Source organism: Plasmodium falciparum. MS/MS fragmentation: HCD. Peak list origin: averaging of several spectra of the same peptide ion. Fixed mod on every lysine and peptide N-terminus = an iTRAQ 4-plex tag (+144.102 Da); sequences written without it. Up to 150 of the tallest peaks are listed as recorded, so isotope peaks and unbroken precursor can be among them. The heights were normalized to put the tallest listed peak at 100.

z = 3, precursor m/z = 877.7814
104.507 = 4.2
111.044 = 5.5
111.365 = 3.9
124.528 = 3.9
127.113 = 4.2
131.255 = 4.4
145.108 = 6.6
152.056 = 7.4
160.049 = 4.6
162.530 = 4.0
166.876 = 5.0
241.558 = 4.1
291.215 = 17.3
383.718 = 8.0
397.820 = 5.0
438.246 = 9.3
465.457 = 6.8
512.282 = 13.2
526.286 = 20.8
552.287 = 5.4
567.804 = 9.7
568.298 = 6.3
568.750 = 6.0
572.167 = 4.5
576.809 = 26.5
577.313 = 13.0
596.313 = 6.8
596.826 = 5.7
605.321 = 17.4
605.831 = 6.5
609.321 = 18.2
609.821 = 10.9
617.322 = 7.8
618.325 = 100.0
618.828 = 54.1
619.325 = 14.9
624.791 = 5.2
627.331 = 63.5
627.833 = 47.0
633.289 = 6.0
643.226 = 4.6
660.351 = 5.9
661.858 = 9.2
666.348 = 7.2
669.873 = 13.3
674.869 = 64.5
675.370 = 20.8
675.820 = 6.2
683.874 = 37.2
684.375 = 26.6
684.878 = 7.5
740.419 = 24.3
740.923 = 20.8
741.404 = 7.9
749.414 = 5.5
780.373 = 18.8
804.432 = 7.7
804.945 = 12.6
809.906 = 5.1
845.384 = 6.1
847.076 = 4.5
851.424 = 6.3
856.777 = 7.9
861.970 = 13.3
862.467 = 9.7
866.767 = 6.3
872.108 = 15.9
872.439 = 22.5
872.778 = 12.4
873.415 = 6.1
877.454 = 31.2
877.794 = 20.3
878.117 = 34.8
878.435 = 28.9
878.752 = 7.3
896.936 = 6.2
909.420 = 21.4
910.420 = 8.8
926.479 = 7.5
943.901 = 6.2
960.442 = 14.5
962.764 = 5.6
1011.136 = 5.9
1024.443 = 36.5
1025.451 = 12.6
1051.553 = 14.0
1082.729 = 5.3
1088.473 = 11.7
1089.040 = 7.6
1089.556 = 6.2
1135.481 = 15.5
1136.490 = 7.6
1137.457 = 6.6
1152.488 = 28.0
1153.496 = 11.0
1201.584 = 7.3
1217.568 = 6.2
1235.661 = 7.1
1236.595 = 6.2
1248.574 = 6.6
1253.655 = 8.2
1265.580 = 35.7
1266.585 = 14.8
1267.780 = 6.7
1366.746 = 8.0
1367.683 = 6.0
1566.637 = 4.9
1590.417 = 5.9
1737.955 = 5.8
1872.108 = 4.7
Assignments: 291.215 -> y1 +K; 438.246 -> y2 +M(+15.99); 552.287 -> y3 +N; 666.348 -> y4 +N; 780.373 -> y5 +N; 909.420 -> y6 +E; 1024.443 -> y7 +D; 1152.488 -> y8 +Q; 1265.580 -> y9 +L; 633.289 -> y9(2+); 383.718 -> b4(2+); 1051.553 -> b7 +EGV; 526.286 -> b7(2+); 576.809 -> b8(2+) +T; 1253.655 -> b9 +T; 627.331 -> b9(2+); 1366.746 -> b10 +I; 683.874 -> b10(2+); 740.419 -> b11(2+) +L; 804.432 -> b12(2+) +Q; 861.970 -> b13(2+) +D; 926.479 -> b14(2+) +E; 960.442 -> y7-64; 1135.481 -> y8-17; 1201.584 -> y9-64; 1248.574 -> y9-17; 624.791 -> y9-17(2+); 749.414 -> b4-17; 567.804 -> b8-18(2+); 568.298 -> b8-17(2+); 1235.661 -> b9-18; 618.325 -> b9-18(2+); 674.869 -> b10-18(2+); 1089.040 -> b17-17(2+); 872.108 -> prec-17(3+); 145.108 -> intact tag; 577.313 -> b8(2+)+i; 618.828 -> b9-18(2+)+i; 619.325 -> b9-18(2+)+2i; 627.833 -> b9(2+)+i; 675.370 -> b10-18(2+)+i; 684.375 -> b10(2+)+i; 684.878 -> b10(2+)+2i; 740.923 -> b11(2+)+i; 804.945 -> b12(2+)+i; 862.467 -> b13(2+)+i; 872.439 -> prec-17(3+)+i; 872.778 -> prec-17(3+)+2i; 910.420 -> y6+i; 1025.451 -> y7+i; 1089.556 -> b17-17(2+)+i; 1136.490 -> y8-17+i; 1153.496 -> y8+i; 1266.585 -> y9+i
Suggested sequence: FSKDEGVTTILQDENNNM(+15.99)K
Probability: 0.99
Modifications: oxidation on M18; Calculated monoisotopic mass: 2630.3223 Da; Bond coverage: 13 of 18; Residues whose order the peaks leave open: F1-D4, E5-V7